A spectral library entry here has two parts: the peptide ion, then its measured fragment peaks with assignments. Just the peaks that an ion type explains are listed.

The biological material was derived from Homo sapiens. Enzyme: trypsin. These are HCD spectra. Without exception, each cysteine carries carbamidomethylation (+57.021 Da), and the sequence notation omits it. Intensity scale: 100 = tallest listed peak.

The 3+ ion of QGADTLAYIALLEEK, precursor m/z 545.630
101.072 7 a1
102.055 15 imm. E
129.102 19 y1-H2O
130.086 12 y1-NH3
136.076 100 imm. Y
147.113 17 y1
258.145 14 y2-H2O
276.156 15 y2
298.211 53 int. IAL
348.192 5 int. LAY
387.189 10 y3-H2O
405.197 11 y3
456.174 10 b5-NH3
518.282 22 y4
568.271 4 b6-H2O
569.265 4 b6-NH3
586.282 5 b6
639.307 10 b7-H2O
640.299 10 b7-NH3
657.315 16 b7
702.405 65 y6
803.367 5 b8-NH3
815.488 24 y7
820.378 11 b8
978.551 10 y8
P(correct): 99%

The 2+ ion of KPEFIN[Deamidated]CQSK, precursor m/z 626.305
120.081 39 imm. F
129.102 100 y1-H2O
130.086 33 y1-NH3
133.043 11 imm. C(cam)
147.113 54 y1
199.108 29 int. PE-CO
209.129 18 b2-NH3
216.135 9 y2-H2O
226.155 26 b2
227.103 41 int. PE
234.145 34 y2
276.066 9 int. N[Deamidated]C
277.119 11 int. EF
337.187 19 b3-H2O
344.193 9 y3-H2O
345.177 8 y3-NH3
362.204 9 y3
374.171 27 int. PEF
487.256 11 int. PEFI
505.210 8 y4-NH3
522.234 49 y4
562.262 8 y9++
602.283 14 int. PEFIN[Deamidated]
615.349 13 b5
617.302 7 precursor-H2O++
619.253 7 y5-H2O
637.261 47 y5
730.378 12 b6
750.345 20 y6
897.412 46 y7
1008.453 8 y8-H2O
1026.457 38 y8
1105.502 8 b9
1123.510 49 y9
P(correct): 99%

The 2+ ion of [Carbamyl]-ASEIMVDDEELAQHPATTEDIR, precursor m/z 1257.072
175.119 8 y1
184.072 6 b2-H2O
199.071 7 int. SE-H2O
202.083 6 b2
217.082 6 int. SE
235.119 3 int. HP
271.177 3 y2-NH3
288.203 70 y2
313.115 34 b3-H2O
330.167 4 int. SEI
331.125 60 b3
403.230 8 y3
416.214 5 a4
444.209 64 b4
461.171 4 int. MVDD
461.206 4 int. SEIM
489.147 3 int. DDEE
532.275 4 y4
575.249 24 b5
615.261 3 int. PATTED
633.322 5 y5
674.319 12 b6
734.365 10 y6
805.403 9 y7
885.439 4 y8-NH3
902.457 100 y8
920.429 3 y16++
1021.516 5 y9-H2O
1039.516 36 y9
1150.559 6 y10-NH3
1167.573 18 y10
1238.615 20 y11
1351.693 10 y12
1480.737 6 y13
1591.787 4 y14-H2O
1609.789 6 y14
1724.807 4 y15
1725.820 6 y15 isotope
1839.835 17 y16
1938.899 9 y17
P(correct): 99%

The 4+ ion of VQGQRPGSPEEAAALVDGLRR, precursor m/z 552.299
175.119 4 y1
211.108 8 b2-NH3
228.135 10 b2
251.167 14 y4++
414.757 1 y7++
466.258 5 y13+++
466.591 5 y13+++ isotope
485.794 3 y9++
501.326 1 y4
521.312 3 y10++
521.814 3 y10++ isotope
585.836 6 y11++
598.656 1 y17+++
641.347 5 y18+++
650.355 4 y12++
660.353 100 y19+++
698.883 5 y13++
703.040 33 y20+++
810.420 4 b8
819.433 4 y16++
P(correct): 99%